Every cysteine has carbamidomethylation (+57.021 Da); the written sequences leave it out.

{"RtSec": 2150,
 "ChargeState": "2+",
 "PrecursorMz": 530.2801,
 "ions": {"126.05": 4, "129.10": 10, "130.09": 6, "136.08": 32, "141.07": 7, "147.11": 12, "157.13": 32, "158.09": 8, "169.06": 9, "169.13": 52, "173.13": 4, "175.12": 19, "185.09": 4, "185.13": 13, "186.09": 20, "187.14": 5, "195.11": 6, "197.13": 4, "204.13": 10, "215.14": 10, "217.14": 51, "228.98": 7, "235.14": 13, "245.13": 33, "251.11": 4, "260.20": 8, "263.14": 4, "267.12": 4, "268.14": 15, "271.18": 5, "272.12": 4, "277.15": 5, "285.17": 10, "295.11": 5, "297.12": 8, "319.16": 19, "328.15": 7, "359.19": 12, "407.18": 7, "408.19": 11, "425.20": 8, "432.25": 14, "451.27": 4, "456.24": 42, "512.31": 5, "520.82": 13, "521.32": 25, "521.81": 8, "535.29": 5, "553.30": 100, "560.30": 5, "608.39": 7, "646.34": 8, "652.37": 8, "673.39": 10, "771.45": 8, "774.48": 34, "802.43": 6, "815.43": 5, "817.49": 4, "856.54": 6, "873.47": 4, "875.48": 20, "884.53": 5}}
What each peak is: y1-H2O (129.10), y1-NH3 (130.09), Imm-Y (136.08), y1 (147.11), a2 (217.14), b2 (245.13), y5^2+ (277.15), y3 (359.19), b3 (408.19), y4 (456.24), y5-H2O (535.29), y5 (553.30), y6 (652.37), y7 (815.43)
Likeliest peptide: LMYVPPPDK
Probability: 99%
Formula: C50H78N10O13S | Mass error: -1.3 ppm | Neutral mass: 1058.546 Da

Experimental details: Experimental condition: organism: Metallosphaera javensis; material: whole cells; treatment: none (host monoculture). Digestion protease: trypsin. Fragmentation was carried out by HCD, with Orbitrap Exploris 480 as the instrument.